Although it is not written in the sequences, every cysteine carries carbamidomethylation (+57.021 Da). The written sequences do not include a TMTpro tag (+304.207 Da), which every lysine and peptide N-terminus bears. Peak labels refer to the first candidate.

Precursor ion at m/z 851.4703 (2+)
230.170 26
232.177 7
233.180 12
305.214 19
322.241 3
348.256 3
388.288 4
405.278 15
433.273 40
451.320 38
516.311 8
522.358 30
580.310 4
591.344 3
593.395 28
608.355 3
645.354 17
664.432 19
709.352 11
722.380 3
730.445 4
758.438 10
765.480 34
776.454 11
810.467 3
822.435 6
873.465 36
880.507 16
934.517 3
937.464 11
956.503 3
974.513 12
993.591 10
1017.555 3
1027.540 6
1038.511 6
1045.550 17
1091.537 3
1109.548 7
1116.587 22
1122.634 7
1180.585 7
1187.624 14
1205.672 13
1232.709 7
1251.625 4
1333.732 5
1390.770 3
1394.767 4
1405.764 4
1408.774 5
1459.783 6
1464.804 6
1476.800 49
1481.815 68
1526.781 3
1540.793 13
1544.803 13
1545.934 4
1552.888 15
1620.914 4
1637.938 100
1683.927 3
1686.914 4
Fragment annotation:
451.320,y1 +K
522.358,y2 +A
593.395,y3 +A
664.432,y4 +A
765.480,y5 +T
880.507,y6 +D
993.591,y7 +L
1122.634,y8 +E
433.273,b1 +Q
580.310,b2 +M(ox)
709.352,b3 +E
822.435,b4 +L
937.464,b5 +D
1038.511,b6 +T
1109.548,b7 +A
1180.585,b8 +A
1251.625,b9 +A
1205.672,y9-CH4SO
516.311,b2-CH4SO
645.354,b3-CH4SO
758.438,b4-CH4SO
873.465,b5-CH4SO
974.513,b6-CH4SO
1045.550,b7-CH4SO
1091.537,b7-H2O
1116.587,b8-CH4SO
1187.624,b9-CH4SO
405.278,a1
305.214,cleaved tag
Peptide: QM(ox)ELDTAAAK
ID confidence: 0.99
Modified residues: oxidation on M2; Chemical formula: C60[13C]14H126N14[15N]4O24S; Calculated mass: 1700.9264 Da; Bonds covered: 9 of 9; Protein match: RelA-associated inhibitor (PPP1R13L, Q8WUF5); Protein positions: 29-38; Species: Homo sapiens; Residues whose order the peaks leave open: none

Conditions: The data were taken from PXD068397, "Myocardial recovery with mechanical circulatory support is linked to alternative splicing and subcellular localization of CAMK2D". Sample from Homo sapiens. The digestion used trypsin. The mass spectrometer was Q Exactive HF-X. Fragments with a clear isotope pattern were recalculated as singly charged ions.